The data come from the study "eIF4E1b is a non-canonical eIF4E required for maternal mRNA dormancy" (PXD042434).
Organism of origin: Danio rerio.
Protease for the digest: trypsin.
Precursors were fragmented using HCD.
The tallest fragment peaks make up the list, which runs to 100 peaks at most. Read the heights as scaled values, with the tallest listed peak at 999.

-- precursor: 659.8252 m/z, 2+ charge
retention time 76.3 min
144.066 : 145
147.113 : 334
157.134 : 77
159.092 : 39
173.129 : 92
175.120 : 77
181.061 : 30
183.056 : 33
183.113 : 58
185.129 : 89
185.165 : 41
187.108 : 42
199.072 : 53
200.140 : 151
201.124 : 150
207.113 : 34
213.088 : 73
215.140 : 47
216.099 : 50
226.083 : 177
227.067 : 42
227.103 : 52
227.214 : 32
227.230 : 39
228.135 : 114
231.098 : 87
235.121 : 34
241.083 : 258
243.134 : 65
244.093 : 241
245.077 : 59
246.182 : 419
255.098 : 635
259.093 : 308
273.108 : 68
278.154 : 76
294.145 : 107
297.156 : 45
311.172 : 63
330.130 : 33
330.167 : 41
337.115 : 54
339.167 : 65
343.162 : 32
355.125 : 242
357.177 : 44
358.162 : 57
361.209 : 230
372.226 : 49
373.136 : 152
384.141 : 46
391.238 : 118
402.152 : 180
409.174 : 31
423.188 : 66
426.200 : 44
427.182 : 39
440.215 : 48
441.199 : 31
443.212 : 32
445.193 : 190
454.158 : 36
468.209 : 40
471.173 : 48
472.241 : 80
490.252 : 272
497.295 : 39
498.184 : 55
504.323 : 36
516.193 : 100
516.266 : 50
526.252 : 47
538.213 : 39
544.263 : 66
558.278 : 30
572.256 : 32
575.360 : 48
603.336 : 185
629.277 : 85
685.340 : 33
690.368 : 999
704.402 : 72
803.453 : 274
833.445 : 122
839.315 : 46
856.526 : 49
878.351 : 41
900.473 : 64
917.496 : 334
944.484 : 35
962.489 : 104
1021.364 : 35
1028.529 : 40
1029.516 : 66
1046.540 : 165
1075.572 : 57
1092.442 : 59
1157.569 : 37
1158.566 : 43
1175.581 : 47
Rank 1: [Acetyl]-TEENISIEDVK
How sure: 99%
PTMs: acetylation on the N-terminus | Theoretical neutral mass: 1317.6300 Da | Precursor mass error: +4.4 ppm | Matched intensity: 68% | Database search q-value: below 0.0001 | Measured neutral mass: 1317.636 Da | Residues the ladder does not order: none
Peak annotations:
144.07: b1
147.11: y1
173.13: int. IS-CO
183.11: int. IS-H2O
200.14: int. NI-CO
201.12: int. IS
215.14: int. IE-CO
227.07: int. ED-H2O
228.14: int. NI
231.10: int. EE-CO
241.08: int. EE-H2O
243.13: int. IE
245.08: int. ED
246.18: y2
255.10: b2-H2O
259.09: int. EE
273.11: b2
330.17: int. SIE
355.13: int. EEN-H2O
358.16: int. IED
361.21: y3
373.14: int. EEN
384.14: b3-H2O
402.15: b3
445.19: int. SIED
472.24: y4-H2O
490.25: y4
498.18: b4-H2O
516.19: b4
603.34: y5
629.28: b5
690.37: y6
803.45: y7
900.47: y8-NH3
917.50: y8
1028.53: y9-H2O
1029.52: y9-NH3
1046.54: y9
1157.57: y10-H2O
1158.57: y10-H2O M+1
1175.58: y10
Further peaks fit a co-eluting peptide: ENLEEEAILMK (2+), giving b2 244.09, y2 278.15, b3 357.18, y3 391.24, y4 504.32, y5 575.36, y6 704.40, y7 833.45, y8 962.49, y9 1075.57